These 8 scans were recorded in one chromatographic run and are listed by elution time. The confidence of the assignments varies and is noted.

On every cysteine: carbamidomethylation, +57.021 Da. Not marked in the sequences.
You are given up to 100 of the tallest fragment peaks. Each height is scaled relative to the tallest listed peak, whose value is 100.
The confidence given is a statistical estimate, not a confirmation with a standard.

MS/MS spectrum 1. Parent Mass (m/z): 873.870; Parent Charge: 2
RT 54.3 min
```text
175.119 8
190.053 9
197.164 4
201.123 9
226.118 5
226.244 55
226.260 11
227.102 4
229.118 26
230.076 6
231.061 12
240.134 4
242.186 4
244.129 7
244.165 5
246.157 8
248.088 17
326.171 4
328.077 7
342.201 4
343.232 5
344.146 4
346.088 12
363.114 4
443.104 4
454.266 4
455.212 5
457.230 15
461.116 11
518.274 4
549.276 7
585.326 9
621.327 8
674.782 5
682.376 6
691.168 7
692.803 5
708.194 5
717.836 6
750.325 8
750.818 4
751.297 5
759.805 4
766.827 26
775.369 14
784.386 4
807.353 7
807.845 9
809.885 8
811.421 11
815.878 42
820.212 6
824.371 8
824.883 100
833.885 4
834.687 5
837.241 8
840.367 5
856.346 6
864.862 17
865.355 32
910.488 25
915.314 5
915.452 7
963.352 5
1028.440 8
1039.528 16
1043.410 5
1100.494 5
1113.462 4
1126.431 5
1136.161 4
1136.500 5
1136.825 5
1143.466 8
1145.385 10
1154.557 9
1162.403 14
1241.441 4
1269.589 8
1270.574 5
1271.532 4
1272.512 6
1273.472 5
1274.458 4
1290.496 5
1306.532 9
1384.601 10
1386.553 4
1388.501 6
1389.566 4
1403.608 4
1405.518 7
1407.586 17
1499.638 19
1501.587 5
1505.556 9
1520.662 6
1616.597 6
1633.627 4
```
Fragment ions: 175.119 = y_1 +R; 246.157 = y_2 +A; 963.352 = y_8; 1126.431 = y_9 +Y; 1241.441 = y_10 +D; 1505.556 = y_12 +TY; 242.186 = b_2 +KI; 343.232 = b_3 +T; 621.327 = b_5 +YD; 784.386 = b_6 +Y; 1100.494 = b_9 +SND; 1501.587 = b_12 +FSS[Phospho]; 751.297 = b_12(2+); 549.276 = y_5-H3PO4; 1028.440 = y_9-H3PO4; 1143.466 = y_10-H3PO4; 1306.532 = y_11-H3PO4; 1407.586 = y_12-H3PO4; 1520.662 = y_13-H3PO4; 1403.608 = b_12-H3PO4; 824.883 = p-H3PO4(2+); 864.862 = p-H2O(2+); 865.355 = p-NH3(2+)
Peptide call: KITYDYSNDFSS[Phospho]AR [tentative, 55%]; else KITYDYSNDFS[Phospho]SAR [tentative, 40%]
Positional isomers that this scan does not fully resolve.

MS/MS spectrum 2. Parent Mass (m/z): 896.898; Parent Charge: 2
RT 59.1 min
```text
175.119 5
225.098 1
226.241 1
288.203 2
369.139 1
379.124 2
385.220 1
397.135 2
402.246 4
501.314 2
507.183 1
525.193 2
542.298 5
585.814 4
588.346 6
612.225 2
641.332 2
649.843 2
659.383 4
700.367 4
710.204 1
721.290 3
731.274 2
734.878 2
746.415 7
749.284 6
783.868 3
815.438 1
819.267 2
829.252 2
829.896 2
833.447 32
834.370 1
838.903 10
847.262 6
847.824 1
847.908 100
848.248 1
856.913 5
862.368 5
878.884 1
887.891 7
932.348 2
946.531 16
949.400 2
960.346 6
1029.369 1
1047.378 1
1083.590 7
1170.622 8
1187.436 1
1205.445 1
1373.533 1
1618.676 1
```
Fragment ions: 175.119 = y_1 +R; 288.203 = y_2 +L; 402.246 = y_3 +N; 501.314 = y_4 +V; 588.346 = y_5 +S; 659.383 = y_6 +A; 746.415 = y_7 +S; 833.447 = y_8 +S; 946.531 = y_9 +I; 1083.590 = y_10 +H; 542.298 = y_10(2+); 1170.622 = y_11 +S; 585.814 = y_11(2+); 649.843 = y_12(2+) +Q; 700.367 = y_13(2+) +T; 783.868 = y_14(2+) +S[Phospho]; 710.204 = b_6; 847.262 = b_7 +H; 960.346 = b_8 +I; 1047.378 = b_9 +S; 1205.445 = b_11 +SA; 1618.676 = b_15; 385.220 = y_3-NH3; 815.438 = y_8-H2O; 641.332 = y_12-NH3(2+); 734.878 = y_14-H3PO4(2+); 397.135 = b_4-H3PO4; 525.193 = b_5-H3PO4; 612.225 = b_6-H3PO4; 749.284 = b_7-H3PO4; 829.252 = b_7-H2O; 862.368 = b_8-H3PO4; 949.400 = b_9-H3PO4; 1029.369 = b_9-H2O; 1187.436 = b_11-H2O; 1373.533 = b_13-H2O; 819.267 = a_7; 932.348 = a_8; 847.908 = p-H3PO4(2+); 887.891 = p-H2O(2+); 225.098 = internal SH
Peptide call: [Gln->pyro-Glu]-QDS[Phospho]TQSHISSASVNLR [fairly confident, 95%]; else [Gln->pyro-Glu]-QDST[Phospho]QSHISSASVNLR [doubtful, 5%]
Positional isomers that this scan does not fully resolve.

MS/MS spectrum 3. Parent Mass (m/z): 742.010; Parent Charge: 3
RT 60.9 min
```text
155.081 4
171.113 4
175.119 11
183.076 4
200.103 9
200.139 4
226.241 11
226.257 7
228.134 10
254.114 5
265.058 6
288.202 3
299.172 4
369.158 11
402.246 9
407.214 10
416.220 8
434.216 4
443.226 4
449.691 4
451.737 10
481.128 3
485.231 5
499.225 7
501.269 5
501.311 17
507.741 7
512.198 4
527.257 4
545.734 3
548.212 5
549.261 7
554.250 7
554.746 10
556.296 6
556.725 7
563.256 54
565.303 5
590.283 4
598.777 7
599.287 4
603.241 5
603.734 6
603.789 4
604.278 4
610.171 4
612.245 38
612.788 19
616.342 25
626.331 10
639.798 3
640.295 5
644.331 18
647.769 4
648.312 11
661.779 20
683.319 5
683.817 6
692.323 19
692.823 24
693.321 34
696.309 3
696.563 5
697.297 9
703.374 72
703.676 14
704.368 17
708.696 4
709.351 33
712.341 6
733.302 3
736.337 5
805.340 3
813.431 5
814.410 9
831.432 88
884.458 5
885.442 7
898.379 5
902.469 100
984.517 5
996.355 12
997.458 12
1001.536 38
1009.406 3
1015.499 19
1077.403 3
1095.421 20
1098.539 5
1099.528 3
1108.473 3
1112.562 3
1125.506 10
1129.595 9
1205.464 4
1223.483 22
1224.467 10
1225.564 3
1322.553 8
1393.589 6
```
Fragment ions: 175.119 = y_1 +R; 288.202 = y_2 +I; 402.246 = y_3 +N; 501.311 = y_4 +V; 616.342 = y_5 +D; 703.374 = y_6 +S; 831.432 = y_7 +Q; 416.220 = y_7(2+); 902.469 = y_8 +A; 451.737 = y_8(2+); 1001.536 = y_9 +V; 501.269 = y_9(2+); 1129.595 = y_10 +Q; 565.303 = y_10(2+); 265.058 = b_2 +S[Phospho]P; 481.128 = b_4 +SE; 610.171 = b_5 +E; 996.355 = b_8 +KEE; 1095.421 = b_9 +V; 548.212 = b_9(2+); 1223.483 = b_10 +Q; 612.245 = b_10(2+); 1322.553 = b_11 +V; 661.779 = b_11(2+); 1393.589 = b_12 +A; 697.297 = b_12(2+); 814.410 = y_7-NH3; 407.214 = y_7-H2O(2+); 884.458 = y_8-H2O; 885.442 = y_8-NH3; 443.226 = y_8-NH3(2+); 984.517 = y_9-NH3; 1112.562 = y_10-NH3; 556.296 = y_10-H2O(2+); 254.114 = b_3-H3PO4; 512.198 = b_5-H3PO4; 640.295 = b_6-H3PO4; 898.379 = b_8-H3PO4; 449.691 = b_8-H3PO4(2+); 1077.403 = b_9-H2O; 499.225 = b_9-H3PO4(2+); 1125.506 = b_10-H3PO4; 1205.464 = b_10-H2O; 563.256 = b_10-H3PO4(2+); 603.241 = b_10-H2O(2+); 603.734 = b_10-NH3(2+); 612.788 = b_11-H3PO4(2+); 648.312 = b_12-H3PO4(2+); 712.341 = b_13-H3PO4(2+); 709.351 = p-H3PO4(3+); 736.337 = p-NH3(3+); 171.113 = internal VA; 200.103 = internal AQ; 200.139 = internal VQ-CO; 228.134 = internal VQ; 299.172 = internal QVA
Peptide call: S[Phospho]PSEEKEEVQVAQSDVNIR [fairly confident, 95%]

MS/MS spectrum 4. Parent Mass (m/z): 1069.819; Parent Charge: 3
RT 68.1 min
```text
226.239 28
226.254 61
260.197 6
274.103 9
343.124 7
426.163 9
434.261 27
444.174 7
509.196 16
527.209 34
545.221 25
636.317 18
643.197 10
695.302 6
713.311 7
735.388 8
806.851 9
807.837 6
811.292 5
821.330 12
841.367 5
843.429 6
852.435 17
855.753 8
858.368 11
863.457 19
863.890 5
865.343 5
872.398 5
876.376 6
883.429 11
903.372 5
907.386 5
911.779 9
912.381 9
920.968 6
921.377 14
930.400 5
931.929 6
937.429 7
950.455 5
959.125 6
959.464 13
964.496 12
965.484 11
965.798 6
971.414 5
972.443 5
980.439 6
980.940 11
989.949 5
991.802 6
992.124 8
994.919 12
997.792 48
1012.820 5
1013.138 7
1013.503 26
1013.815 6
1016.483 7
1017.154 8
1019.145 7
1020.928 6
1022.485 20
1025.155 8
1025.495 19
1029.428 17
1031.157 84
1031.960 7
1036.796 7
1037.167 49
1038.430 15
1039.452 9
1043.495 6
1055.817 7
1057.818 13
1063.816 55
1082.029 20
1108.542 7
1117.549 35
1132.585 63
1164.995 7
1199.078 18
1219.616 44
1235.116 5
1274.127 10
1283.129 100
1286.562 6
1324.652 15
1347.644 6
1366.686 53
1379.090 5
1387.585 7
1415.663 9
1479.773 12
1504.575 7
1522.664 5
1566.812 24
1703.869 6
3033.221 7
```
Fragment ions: 260.197 = y_2 +LK; 434.261 = y_4 +SS; 636.317 = y_6 +SD; 735.388 = y_7 +V; 863.457 = y_9 +GA; 964.496 = y_10 +T; 1132.585 = y_12 +PA; 1219.616 = y_13 +S; 1366.686 = y_14 +F; 1479.773 = y_15 +I; 1566.812 = y_16 +S; 1703.869 = y_17 +H; 852.435 = y_17(2+); 920.968 = y_18(2+) +H; 1013.503 = y_20(2+) +GQ; 1082.029 = y_21(2+) +H; 1117.549 = y_22(2+) +A; 1199.078 = y_23(2+) +Y; 1283.129 = y_25(2+) +PA; 997.792 = y_29(3+); 274.103 = b_3 +TDG; 643.197 = b_6 +STT[Phospho]; 811.292 = b_8 +PA; 1504.575 = b_14; 821.330 = b_15(2+) +H; 921.377 = b_17(2+) +SI; 994.919 = b_18(2+) +F; 1038.430 = b_19(2+) +S; 1286.562 = b_25(2+); 1387.585 = b_27(2+) +SD; 843.429 = y_17-H2O(2+); 1108.542 = y_22-H2O(2+); 1274.127 = y_25-H2O(2+); 1324.652 = y_26-H3PO4(2+); 1415.663 = y_27-NH3(2+); 343.124 = b_4-H2O; 444.174 = b_5-H2O; 545.221 = b_6-H3PO4; 713.311 = b_8-H3PO4; 876.376 = b_9-H3PO4; 872.398 = b_17-H3PO4(2+); 912.381 = b_17-H2O(2+); 1029.428 = b_19-H2O(2+); 1379.090 = b_27-NH3(2+); 1522.664 = b_30-NH3(2+); 1037.167 = p-H3PO4(3+); 1063.816 = p-H2O(3+)
Peptide call: TDGSTT[Phospho]PAYAHGQHHSIFSPATGAVSDSSLK [leaning, 80%]; else TDGS[Phospho]TTPAYAHGQHHSIFSPATGAVSDSSLK [doubtful, 15%]
Positional isomers that this scan does not fully resolve.

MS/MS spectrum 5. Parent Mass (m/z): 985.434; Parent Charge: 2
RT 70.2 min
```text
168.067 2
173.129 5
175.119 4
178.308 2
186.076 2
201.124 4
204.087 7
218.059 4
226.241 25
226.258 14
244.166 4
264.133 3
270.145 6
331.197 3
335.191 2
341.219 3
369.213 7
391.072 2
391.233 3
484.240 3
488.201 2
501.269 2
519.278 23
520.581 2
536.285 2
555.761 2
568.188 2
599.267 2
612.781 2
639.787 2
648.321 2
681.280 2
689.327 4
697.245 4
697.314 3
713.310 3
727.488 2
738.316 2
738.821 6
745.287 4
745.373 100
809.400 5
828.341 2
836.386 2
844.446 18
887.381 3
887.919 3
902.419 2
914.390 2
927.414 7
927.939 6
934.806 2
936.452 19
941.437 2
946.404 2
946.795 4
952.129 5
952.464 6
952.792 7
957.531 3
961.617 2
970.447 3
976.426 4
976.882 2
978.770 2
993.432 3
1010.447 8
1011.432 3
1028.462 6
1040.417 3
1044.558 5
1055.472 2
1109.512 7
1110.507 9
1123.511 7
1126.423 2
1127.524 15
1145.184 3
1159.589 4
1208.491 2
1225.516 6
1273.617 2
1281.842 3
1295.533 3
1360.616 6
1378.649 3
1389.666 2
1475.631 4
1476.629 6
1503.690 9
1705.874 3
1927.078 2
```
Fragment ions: 335.191 = y_3 +STK; 519.278 = y_5 +PS; 648.321 = y_6 +E; 745.373 = y_7 +P; 844.446 = y_8 +V; 957.531 = y_9 +L; 1044.558 = y_10 +S; 1159.589 = y_11 +D; 1273.617 = y_12 +N; 1503.690 = y_14 +DD; 201.124 = b_2 +TV; 697.245 = b_6; 1126.423 = b_10; 1225.516 = b_11 +V; 501.269 = y_5-H2O; 836.386 = y_16-H3PO4(2+); 270.145 = b_3-H3PO4; 369.213 = b_4-H3PO4; 484.240 = b_5-H3PO4; 599.267 = b_6-H3PO4; 713.310 = b_7-H3PO4; 828.341 = b_8-H3PO4; 1028.462 = b_10-H3PO4; 1127.524 = b_11-H3PO4; 1208.491 = b_11-NH3; 173.129 = a_2; 936.452 = p-H3PO4(2+); 976.426 = p-H2O(2+)
Peptide call: TVS[Phospho]VDDNDSLVPEPSSTK [confident, 98%]

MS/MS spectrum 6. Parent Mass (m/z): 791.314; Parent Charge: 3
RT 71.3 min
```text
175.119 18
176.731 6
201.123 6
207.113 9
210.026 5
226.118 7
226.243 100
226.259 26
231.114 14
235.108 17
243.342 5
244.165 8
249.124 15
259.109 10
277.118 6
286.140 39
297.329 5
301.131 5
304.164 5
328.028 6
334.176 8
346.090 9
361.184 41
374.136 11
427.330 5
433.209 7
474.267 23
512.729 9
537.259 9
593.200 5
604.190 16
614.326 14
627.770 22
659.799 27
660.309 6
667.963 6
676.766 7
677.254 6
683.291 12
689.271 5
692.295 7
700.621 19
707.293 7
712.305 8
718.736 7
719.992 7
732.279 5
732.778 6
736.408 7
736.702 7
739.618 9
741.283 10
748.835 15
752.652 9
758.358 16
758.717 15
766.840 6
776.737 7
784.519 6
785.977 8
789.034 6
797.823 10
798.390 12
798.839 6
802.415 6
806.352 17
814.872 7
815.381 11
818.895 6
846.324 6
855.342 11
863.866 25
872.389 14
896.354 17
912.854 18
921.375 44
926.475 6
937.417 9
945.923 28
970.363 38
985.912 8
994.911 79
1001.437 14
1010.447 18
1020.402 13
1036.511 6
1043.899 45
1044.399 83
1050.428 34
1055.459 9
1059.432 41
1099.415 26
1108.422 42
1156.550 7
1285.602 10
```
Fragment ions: 175.119 = y_1 +R; 304.164 = y_2 +E; 361.184 = y_3 +G; 474.267 = y_4 +I; 712.305 = y_6 +GT[Phospho]; 676.766 = y_11(2+); 741.283 = y_12(2+) +E; 797.823 = y_13(2+) +L; 855.342 = y_14(2+) +D; 912.854 = y_15(2+) +D; 970.363 = y_16(2+) +D; 1043.899 = y_17(2+) +F; 1108.422 = y_18(2+) +E; 286.140 = b_3 +GVE; 433.209 = b_4 +F; 1099.415 = b_19(2+); 614.326 = y_6-H3PO4; 896.354 = y_8-H3PO4; 512.729 = y_9-H3PO4(2+); 627.770 = y_11-H3PO4(2+); 692.295 = y_12-H3PO4(2+); 732.279 = y_12-H2O(2+); 732.778 = y_12-NH3(2+); 748.835 = y_13-H3PO4(2+); 806.352 = y_14-H3PO4(2+); 846.324 = y_14-H2O(2+); 863.866 = y_15-H3PO4(2+); 921.375 = y_16-H3PO4(2+); 994.911 = y_17-H3PO4(2+); 1059.432 = y_18-H3PO4(2+); 985.912 = b_18-H3PO4(2+); 1050.428 = b_19-H3PO4(2+); 249.124 = internal EF-CO; 259.109 = internal EF-H2O; 277.118 = internal EF; 346.090 = internal DDD; 1044.399 = y_17(2+) iso1
Peptide call: GVEFDDDLETEKS[Phospho]DGT[Phospho]IGER [confident, 98%]

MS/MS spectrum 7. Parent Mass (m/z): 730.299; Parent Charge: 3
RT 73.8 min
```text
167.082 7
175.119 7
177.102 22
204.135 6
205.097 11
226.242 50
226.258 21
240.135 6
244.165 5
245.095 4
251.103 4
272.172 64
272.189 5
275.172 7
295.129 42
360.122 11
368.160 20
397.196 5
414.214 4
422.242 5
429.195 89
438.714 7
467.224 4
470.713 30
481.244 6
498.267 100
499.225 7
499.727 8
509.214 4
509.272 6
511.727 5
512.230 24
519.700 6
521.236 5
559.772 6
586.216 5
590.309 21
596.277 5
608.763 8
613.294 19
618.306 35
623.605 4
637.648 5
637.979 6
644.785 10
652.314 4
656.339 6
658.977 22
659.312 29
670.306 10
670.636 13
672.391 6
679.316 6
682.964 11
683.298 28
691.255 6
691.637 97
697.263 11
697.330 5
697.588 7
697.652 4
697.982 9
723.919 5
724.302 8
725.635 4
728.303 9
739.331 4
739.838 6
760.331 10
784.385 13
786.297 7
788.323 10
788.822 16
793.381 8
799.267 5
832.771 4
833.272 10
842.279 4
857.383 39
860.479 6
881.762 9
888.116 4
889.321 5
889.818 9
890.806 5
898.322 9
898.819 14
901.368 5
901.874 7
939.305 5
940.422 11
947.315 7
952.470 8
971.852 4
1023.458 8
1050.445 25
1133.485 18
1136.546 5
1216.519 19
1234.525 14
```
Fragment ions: 175.119 = y_1 +R; 272.172 = y_2 +P; 498.267 = y_4 +PE; 613.294 = y_5 +D; 760.331 = y_6 +M[Oxidation]; 857.383 = y_7 +P; 429.195 = y_7(2+); 519.700 = y_8(2+) +T[Phospho]; 786.297 = y_13(2+); 205.097 = b_2 +GF; 368.160 = b_3 +Y; 481.244 = b_4 +L; 618.306 = b_5 +H; 1050.445 = b_9; 793.381 = y_7-CH4SO; 397.196 = y_7-CH4SO(2+); 940.422 = y_8-H3PO4; 470.713 = y_8-H3PO4(2+); 521.236 = y_9-H3PO4(2+); 784.385 = b_7-H3PO4; 952.470 = b_9-H3PO4; 1133.485 = b_10-H2O; 1234.525 = b_11-H3PO4; 177.102 = a_2; 590.309 = a_5; 724.302 = p-H2O(3+); 245.095 = internal PM[Oxidation]; 360.122 = internal PM[Oxidation]D; 414.214 = internal YLH; 586.216 = internal PM[Oxidation]DPE
Peptide call: GFYLHPS[Phospho]PATT[Phospho]PM[Oxidation]DPEPR [confident, 99%]

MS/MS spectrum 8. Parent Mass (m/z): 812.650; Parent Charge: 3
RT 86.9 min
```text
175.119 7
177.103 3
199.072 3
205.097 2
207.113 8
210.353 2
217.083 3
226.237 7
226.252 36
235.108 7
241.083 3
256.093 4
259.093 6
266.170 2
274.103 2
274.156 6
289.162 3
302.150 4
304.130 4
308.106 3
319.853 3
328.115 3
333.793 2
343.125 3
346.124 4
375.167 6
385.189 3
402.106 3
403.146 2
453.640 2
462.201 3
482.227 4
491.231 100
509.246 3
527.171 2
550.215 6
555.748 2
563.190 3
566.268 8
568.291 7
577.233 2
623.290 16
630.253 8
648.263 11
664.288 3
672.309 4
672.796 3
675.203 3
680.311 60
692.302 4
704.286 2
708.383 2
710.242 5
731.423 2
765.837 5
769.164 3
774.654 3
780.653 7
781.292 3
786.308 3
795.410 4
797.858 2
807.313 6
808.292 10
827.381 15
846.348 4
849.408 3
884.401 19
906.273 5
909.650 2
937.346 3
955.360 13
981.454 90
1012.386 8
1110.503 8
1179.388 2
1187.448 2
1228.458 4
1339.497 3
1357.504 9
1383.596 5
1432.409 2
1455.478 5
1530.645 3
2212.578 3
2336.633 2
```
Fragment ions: 175.119 = y_1 +R; 289.162 = y_2 +N; 509.246 = y_4 +GY; 566.268 = y_5 +G; 623.290 = y_6 +G; 680.311 = y_7 +G; 827.381 = y_8 +F; 884.401 = y_9 +G; 981.454 = y_10 +P; 491.231 = y_10(2+); 1110.503 = y_11 +E; 555.748 = y_11(2+); 1383.596 = y_14 +GSE; 692.302 = y_14(2+); 765.837 = y_15(2+) +F; 235.108 = b_2 +SF; 402.106 = b_3 +S[Phospho]; 675.203 = b_6 +ASD; 906.273 = b_8 +AC; 1455.478 = b_13; 304.130 = b_3-H3PO4; 375.167 = b_4-H3PO4; 462.201 = b_5-H3PO4; 648.263 = b_7-H3PO4; 808.292 = b_8-H3PO4; 955.360 = b_9-H3PO4; 1012.386 = b_10-H3PO4; 1179.388 = b_11-H2O; 1228.458 = b_12-H3PO4; 1357.504 = b_13-H3PO4; 207.113 = a_2; 177.103 = internal FG-CO; 199.072 = internal SE-H2O; 205.097 = internal FG; 217.083 = internal SE; 241.083 = internal EE-H2O; 256.093 = internal ASD-H2O; 259.093 = internal EE; 274.103 = internal ASD; 302.150 = internal PGF; 308.106 = internal CF; 328.115 = internal SEE-H2O; 346.124 = internal SEE; 403.146 = internal GSEE
Peptide call: SFS[Phospho]ASDACFGSEEPGFGGGGYNR [fairly confident, 90%]; else S[Phospho]FSASDACFGSEEPGFGGGGYNR [doubtful, 5%]
Positional isomers that this scan does not fully resolve.

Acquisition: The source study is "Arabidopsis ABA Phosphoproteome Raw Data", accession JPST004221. Derived from Arabidopsis thaliana. Conditions of this sample: strain: Col-0; genotype: wild type; material: root; treatment: abscisic acid (ABA); dose: 50 µM; time: 0 min; extract: phosphopeptide enrichment (HAMMOC). Protease used: trypsin. Setup: Q Exactive, HCD.